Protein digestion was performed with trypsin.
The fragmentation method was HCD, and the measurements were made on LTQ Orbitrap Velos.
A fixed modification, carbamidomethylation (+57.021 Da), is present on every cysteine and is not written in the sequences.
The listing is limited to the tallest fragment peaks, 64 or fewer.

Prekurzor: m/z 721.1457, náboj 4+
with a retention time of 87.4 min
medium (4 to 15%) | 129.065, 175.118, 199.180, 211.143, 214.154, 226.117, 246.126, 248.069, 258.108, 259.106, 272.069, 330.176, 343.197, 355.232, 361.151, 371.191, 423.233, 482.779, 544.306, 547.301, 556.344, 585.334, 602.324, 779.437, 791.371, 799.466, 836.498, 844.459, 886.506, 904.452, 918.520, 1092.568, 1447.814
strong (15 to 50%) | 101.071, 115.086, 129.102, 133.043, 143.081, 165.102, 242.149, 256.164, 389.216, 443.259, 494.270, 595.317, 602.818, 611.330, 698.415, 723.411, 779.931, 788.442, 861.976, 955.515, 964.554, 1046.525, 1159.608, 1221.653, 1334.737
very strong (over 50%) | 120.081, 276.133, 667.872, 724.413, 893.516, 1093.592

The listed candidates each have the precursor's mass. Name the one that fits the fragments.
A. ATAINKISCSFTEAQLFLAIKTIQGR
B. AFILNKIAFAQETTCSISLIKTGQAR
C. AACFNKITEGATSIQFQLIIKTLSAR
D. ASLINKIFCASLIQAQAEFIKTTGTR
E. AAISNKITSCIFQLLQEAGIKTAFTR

Candidate E, AAISNKITSCIFQLLQEAGIKTAFTR. A count of matched b and y ions gives 4 for A, 3 for B, 2 for C, 1 for D and 29 for E.

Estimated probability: 99%
Marked peaks:
- 120.081: imm F
- 667.872: y12(2+)
- 1093.592: y10
- 724.413: y13(2+)
- 893.516: y8
- 276.133: internal FQ
- 964.554: y9
- 595.317: y5
- 1221.653: y11
- 723.411: y6
- 861.976: y15(2+)
- 115.086: a2
- 143.081: b2
- 1046.525: b10
- 389.216: internal IFQ
- 779.931: y14-NH3(2+)
- 788.442: y14(2+)
- 242.149: internal QL
- 698.415: b7
- 1334.737: y12
- 611.330: y11(2+)
- 133.043: imm C(cam)
- 101.071: imm Q
- 602.818: y11-NH3(2+)
- 1159.608: b11
- 443.259: internal ISNK
- 256.164: b3
- 494.270: y4
- 482.779: y9(2+)
- 799.466: b8
- 547.301: y10(2+)
- 175.118: y1
- 214.154: internal QL-CO
- 355.232: internal QLL
- 371.191: internal LQE
- 330.176: internal SNK
- 1447.814: y13
- 343.197: b4
- 423.233: y3
- 836.498: y7
- 258.108: internal QE
- 1092.568: y19(2+)
- 585.334: b6
- 129.065: internal AG
- 361.151: internal SCI
- 602.324: y11-H2O(2+)
- 779.437: y14-H2O(2+)
- 918.520: y16(2+)
- 248.069: internal SC